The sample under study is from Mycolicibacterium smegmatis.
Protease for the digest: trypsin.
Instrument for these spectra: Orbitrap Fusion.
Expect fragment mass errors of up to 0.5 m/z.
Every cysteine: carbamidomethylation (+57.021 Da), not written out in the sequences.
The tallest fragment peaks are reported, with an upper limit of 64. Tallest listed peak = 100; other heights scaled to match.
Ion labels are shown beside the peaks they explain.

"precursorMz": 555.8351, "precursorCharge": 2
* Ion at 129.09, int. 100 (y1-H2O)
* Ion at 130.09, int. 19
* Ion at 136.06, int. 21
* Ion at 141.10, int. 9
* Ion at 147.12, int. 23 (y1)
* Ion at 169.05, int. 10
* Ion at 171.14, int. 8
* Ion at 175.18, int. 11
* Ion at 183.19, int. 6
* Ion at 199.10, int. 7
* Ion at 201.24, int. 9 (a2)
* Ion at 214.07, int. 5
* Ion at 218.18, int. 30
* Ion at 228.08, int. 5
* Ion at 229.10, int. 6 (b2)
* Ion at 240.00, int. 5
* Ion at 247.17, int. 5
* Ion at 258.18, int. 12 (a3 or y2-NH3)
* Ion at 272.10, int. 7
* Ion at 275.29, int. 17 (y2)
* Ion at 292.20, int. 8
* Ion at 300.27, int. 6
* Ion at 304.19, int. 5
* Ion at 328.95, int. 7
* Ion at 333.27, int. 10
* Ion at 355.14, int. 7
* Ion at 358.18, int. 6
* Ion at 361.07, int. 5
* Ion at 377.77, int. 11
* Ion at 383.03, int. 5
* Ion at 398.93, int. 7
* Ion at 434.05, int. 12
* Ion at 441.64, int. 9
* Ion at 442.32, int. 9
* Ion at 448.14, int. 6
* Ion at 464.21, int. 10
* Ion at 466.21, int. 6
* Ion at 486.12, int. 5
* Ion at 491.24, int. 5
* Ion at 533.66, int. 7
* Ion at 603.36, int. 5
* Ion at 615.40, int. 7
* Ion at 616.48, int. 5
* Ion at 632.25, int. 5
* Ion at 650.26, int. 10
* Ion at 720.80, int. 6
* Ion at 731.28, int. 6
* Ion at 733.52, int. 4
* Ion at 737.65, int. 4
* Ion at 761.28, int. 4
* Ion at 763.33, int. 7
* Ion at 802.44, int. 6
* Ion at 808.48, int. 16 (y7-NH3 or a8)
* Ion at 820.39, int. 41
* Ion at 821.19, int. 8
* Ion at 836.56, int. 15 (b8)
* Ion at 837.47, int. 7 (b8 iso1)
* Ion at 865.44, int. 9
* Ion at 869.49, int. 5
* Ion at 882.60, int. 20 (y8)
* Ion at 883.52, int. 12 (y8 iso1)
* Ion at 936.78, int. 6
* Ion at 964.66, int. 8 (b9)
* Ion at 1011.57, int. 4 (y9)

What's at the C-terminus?
K, that is, lysine.

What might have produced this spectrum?
VEGLRPAIQK
Confidence: 0.99
Other contenders: none

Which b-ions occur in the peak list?
b2, b8 and b9.

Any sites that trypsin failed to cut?
Count: 0.

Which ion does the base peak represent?
m/z 129.09: y1-H2O, the last residue (K), charge 1+ after loss of water.

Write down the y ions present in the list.
y1, y2, y8 and y9.